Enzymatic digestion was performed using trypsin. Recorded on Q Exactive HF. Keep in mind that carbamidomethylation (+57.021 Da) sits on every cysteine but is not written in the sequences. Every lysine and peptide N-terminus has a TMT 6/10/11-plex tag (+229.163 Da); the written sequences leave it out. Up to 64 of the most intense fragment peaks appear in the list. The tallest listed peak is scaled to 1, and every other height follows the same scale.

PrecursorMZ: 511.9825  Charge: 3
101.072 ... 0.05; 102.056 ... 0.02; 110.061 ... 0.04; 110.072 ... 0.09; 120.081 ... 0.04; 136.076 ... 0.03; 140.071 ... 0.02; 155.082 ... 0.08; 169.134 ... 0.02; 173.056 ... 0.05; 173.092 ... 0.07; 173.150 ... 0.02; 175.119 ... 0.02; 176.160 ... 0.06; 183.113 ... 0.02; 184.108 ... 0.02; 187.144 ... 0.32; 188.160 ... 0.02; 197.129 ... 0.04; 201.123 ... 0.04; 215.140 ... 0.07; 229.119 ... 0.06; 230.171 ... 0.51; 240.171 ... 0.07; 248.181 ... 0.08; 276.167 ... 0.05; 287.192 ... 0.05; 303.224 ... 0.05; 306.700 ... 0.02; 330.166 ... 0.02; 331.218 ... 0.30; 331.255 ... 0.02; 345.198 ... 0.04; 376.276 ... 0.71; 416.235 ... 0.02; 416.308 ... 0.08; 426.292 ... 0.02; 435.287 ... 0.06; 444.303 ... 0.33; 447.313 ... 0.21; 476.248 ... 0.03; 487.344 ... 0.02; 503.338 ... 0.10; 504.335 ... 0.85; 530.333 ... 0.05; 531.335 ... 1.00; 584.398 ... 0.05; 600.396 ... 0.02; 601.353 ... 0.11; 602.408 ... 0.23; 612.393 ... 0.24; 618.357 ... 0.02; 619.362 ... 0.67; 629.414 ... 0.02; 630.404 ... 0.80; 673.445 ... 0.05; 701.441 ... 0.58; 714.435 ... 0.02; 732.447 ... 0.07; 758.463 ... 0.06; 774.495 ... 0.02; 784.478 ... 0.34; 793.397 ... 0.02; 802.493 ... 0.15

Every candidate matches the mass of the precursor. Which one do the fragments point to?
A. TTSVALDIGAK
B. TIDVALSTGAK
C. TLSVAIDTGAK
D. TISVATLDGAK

TISVATLDGAK, option D. The matched b and y ions number 7 for A, 5 for B, 8 for C and 11 for D.

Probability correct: 99%
Ion assignments: 155.082 AT-H2O internal, 173.056 DG internal, 173.092 AT internal, 183.113 IS-H2O internal, 187.144 TL-CO internal, 197.129 TL-H2O internal, 201.123 IS internal, 215.140 TL internal, 229.119 LD internal, 230.171 tag ion, 303.224 a1, 330.166 TLD internal, 331.218 b1, 376.276 y1, 416.308 a2, 426.292 b2-H2O, 444.303 b2, 447.313 y2, 503.338 a3, 504.335 y3, 531.335 b3, 601.353 y4-H2O, 602.408 a4, 612.393 b4-H2O, 619.362 y4, 630.404 b4, 673.445 a5, 701.441 b5, 714.435 y5-H2O, 732.447 y5, 774.495 a6, 784.478 b6-H2O, 802.493 b6